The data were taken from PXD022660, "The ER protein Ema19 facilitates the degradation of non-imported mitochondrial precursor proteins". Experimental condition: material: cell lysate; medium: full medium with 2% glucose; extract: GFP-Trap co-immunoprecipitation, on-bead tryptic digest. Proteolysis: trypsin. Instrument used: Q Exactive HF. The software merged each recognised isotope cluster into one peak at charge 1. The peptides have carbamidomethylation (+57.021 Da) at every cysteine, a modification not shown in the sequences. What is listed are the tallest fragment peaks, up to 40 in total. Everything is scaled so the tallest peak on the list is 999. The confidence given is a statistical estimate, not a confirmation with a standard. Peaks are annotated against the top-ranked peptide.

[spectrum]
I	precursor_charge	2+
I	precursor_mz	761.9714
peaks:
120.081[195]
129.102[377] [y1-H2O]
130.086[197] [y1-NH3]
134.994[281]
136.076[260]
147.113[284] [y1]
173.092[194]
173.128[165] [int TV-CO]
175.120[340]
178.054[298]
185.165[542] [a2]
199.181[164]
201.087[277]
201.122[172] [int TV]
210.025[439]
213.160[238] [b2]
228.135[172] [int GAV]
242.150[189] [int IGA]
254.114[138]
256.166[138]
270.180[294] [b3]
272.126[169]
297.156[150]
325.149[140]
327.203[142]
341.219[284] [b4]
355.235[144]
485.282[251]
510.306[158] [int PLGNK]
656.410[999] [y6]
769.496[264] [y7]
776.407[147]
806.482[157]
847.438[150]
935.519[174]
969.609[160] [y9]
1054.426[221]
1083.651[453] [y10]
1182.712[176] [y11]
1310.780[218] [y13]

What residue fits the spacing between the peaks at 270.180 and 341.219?
Here the gap is 71.039, a match for alanine (A) with its residue mass of 71.037.

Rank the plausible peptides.
VIGAVNTVIPLGNKK, probability 0.99

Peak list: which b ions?
b2, b3 and b4.